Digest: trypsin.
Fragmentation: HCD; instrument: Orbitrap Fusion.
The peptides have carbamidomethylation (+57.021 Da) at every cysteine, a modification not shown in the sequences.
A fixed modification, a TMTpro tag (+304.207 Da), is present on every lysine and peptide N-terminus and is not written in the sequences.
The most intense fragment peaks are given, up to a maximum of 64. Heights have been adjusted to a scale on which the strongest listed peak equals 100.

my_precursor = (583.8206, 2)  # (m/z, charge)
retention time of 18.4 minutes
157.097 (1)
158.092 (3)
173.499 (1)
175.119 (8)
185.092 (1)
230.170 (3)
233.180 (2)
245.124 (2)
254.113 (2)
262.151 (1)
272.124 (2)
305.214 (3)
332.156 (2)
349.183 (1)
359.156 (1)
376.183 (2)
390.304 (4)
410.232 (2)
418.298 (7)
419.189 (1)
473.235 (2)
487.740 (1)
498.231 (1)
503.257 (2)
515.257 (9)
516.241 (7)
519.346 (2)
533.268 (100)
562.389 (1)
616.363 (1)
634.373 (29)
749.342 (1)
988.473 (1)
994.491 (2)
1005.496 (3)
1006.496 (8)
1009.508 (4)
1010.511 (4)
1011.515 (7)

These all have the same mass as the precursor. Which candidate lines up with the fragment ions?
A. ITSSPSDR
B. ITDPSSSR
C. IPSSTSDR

B; ITDPSSSR. The matched b and y ions number 4 for A, 8 for B and 3 for C.

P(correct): 99%
Fragment ions:
ion	m/z
y1	175.12
y2	262.15
y3	349.18
y5	533.27
y7	749.34
b1	418.30
b2	519.35
b3	634.37
y1-17	158.09
y2-17	245.12
y3-17	332.16
y4-17	419.19
y5-18	515.26
y5-17	516.24
b3-18	616.36
a1	390.30
internal PS-28	157.10
internal PS	185.09
internal PSS-18	254.11
internal PSS	272.12
internal PSSS	359.16
cleaved tag	305.21